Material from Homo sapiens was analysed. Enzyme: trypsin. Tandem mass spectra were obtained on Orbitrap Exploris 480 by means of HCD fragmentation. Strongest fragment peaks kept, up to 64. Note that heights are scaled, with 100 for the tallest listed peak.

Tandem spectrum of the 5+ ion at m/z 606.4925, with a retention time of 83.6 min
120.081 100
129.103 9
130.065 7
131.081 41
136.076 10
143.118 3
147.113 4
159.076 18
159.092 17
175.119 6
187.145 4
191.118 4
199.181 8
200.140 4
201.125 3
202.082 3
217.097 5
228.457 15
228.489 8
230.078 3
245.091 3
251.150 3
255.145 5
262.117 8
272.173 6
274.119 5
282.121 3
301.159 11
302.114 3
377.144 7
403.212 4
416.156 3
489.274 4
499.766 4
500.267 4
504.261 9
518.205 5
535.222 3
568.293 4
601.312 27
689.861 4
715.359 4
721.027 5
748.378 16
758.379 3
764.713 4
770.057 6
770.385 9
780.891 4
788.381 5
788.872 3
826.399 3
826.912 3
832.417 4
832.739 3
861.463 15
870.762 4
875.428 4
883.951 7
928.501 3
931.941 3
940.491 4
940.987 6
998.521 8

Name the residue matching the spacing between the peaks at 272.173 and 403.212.
gap=131.039; residue=methionine (M); residue mass=131.040

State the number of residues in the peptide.
25 residues in total.

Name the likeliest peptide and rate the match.
SAFNDWFSGHLNFQIEHHLFPTMPR
Estimated confidence: 99%
Also possible: -

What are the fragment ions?
120.081: F immonium, 131.081: a2, 159.076: b2, 159.092: W immonium, 175.119: y1, 202.082: int. ND-CO, 230.078: int. ND, 251.150: int. HL, 255.145: y2-NH3, 262.117: int. FN, 272.173: y2, 274.119: int. DW-CO, 282.121: int. SGH, 301.159: y5²⁺, 302.114: int. DW, 377.144: int. FND, 403.212: y3, 416.156: int. NDW, 499.766: y8²⁺, 500.267: y8²⁺ isotope, 504.261: y4, 535.222: b5, 568.293: y9²⁺, 601.312: y5, 721.027: y18³⁺, 748.378: y6, 770.057: y19³⁺, 770.385: y19³⁺ isotope, 826.912: y13²⁺, 861.463: y7, 875.428: y14-NH3²⁺, 883.951: y14²⁺, 940.491: y15²⁺, 940.987: y15²⁺ isotope, 998.521: y8

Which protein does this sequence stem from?
Acyl-CoA (8-3)-desaturase (FADS1, O60427), residues 369 to 393.

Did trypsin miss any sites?
No site was missed.